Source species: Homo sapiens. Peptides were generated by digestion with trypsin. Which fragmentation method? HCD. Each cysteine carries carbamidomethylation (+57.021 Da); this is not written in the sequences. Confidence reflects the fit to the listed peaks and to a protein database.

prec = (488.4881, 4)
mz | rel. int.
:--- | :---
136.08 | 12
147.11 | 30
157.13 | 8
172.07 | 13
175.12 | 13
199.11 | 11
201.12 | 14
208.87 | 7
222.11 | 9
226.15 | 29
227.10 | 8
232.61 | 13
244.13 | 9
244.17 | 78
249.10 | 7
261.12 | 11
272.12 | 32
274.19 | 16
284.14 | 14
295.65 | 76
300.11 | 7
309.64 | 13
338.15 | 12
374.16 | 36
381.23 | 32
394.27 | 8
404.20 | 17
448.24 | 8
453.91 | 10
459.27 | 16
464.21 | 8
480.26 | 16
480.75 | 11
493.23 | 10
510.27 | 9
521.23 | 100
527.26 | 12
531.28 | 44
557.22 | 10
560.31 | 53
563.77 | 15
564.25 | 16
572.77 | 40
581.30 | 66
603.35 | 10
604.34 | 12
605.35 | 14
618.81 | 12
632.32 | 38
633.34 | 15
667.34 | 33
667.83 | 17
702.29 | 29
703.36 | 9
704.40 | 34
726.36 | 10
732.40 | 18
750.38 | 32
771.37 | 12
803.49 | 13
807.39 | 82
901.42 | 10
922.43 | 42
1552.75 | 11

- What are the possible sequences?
  FCRGPPWKDPEAEHPK, probability 99%

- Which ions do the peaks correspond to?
  147.11,y1
199.11,PE-CO internal
226.15,y2-H2O
227.10,PE internal
232.61,b3 2+
244.13,KD internal
244.17,y2
261.12,b4 2+
284.14,PW internal
309.64,b5 2+
338.15,AEH internal
374.16,CRG internal
381.23,y3
404.20,y7 2+
464.21,b3
493.23,a4
510.27,y4
521.23,b4
527.26,PWKD internal
563.77,b9-H2O 2+
564.25,b9-NH3 2+
572.77,b9 2+
581.30,y5
618.81,y10 2+
667.34,y11 2+
807.39,y7
901.42,b7
922.43,y8

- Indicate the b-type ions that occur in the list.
  b3, b4, b5, b7 and b9.

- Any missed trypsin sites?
  The chain stayed uncut after R3 and K8, which makes 2.

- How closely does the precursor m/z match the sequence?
  Calculation gives m/z 488.4874, hence an error of +1.4 ppm.